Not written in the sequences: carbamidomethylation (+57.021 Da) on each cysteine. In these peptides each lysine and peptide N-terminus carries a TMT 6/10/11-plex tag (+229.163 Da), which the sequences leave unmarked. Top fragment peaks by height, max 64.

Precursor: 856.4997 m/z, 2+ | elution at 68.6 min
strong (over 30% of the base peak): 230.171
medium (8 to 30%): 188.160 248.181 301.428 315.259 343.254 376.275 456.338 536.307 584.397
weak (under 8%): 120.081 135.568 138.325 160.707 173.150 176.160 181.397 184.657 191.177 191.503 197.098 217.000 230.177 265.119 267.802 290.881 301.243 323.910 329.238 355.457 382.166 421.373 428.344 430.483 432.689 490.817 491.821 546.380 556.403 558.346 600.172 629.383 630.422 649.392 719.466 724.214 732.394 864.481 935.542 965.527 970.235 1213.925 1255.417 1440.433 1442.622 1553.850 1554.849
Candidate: LLQYTSQICK
Certainty: 0.99
Modifications: only the fixed ones | Formula: C71[13C]8H132N16[15N]2O21S | Precursor mass error: +6.1 ppm | Explained intensity: 62% | Neutral mass: 1710.985 Da | Residues the ladder does not order: none
Fragment annotation: y1 = 376.275; y2 = 536.307; y3 = 649.392; y5 = 864.481; y6 = 965.527; b1 = 343.254; b2 = 456.338; b3 = 584.397; b6 = 935.542; a1 = 315.259; a2 = 428.344; a3 = 556.403; whole tag = 230.171

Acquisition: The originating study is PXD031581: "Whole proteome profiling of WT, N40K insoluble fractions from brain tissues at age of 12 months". organism=Mus musculus. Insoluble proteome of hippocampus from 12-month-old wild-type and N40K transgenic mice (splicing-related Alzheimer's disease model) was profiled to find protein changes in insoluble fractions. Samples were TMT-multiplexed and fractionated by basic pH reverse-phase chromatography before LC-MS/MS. Recorded for this sample: run type: fraction series; material: hippocampus; time: 12 months of age; extract: RIPA-insoluble fraction (8 M urea, 2% SDS); tmt mix: wild type and N40K transgenic; fraction: 34. Digestion was done with trypsin. The spectra come from Q Exactive HF, and fragmentation was by HCD.